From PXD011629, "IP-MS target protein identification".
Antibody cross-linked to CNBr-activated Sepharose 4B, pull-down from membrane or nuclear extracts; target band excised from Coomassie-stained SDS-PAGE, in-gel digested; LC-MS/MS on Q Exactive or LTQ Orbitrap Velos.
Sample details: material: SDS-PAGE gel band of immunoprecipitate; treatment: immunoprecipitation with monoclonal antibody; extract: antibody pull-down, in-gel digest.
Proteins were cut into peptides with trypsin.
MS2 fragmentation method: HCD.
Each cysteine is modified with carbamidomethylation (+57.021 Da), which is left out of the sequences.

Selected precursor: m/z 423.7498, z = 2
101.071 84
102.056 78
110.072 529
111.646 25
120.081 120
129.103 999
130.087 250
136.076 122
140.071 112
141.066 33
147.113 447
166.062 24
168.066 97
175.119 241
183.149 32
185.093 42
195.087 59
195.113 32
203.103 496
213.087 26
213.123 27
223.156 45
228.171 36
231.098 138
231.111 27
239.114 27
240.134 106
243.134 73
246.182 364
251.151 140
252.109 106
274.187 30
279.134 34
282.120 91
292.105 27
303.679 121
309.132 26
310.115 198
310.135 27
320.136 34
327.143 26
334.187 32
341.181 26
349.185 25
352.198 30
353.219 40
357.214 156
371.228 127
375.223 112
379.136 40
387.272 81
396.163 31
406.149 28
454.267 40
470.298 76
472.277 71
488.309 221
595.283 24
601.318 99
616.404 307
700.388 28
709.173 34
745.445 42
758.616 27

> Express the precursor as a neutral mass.
It comes to 845.485 Da, via (m/z − 1.00728) × 2.

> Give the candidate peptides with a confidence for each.
* TEKIEVK - 99%

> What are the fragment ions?
129.103,y1-H2O
203.103,a2
147.113,y1
246.182,y2
616.404,y5
130.087,y1-NH3
488.309,y4
357.214,y3-H2O
231.098,b2
371.228,int. EKI
375.223,y3
601.318,b5
102.056,imm E
470.298,y4-H2O
243.134,int. IE
472.277,b4
745.445,y6
353.219,int. EKI-H2O
454.267,b4-H2O
228.171,y2-H2O
700.388,b6
213.087,b2-H2O
341.181,b3-H2O

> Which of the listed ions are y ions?
y1, y2, y3, y4, y5 and y6.

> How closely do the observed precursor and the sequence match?
The mass error is -0.9 ppm, as the calculated m/z is 423.7502.

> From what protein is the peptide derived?
Large ribosomal subunit protein mL39 (MRPL39, Q9NYK5, Homo sapiens), residues 62 to 68.

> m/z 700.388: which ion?
The signal at m/z 700.388 is annotated b6: the first 6 residues (TEKIEV), charge 1+.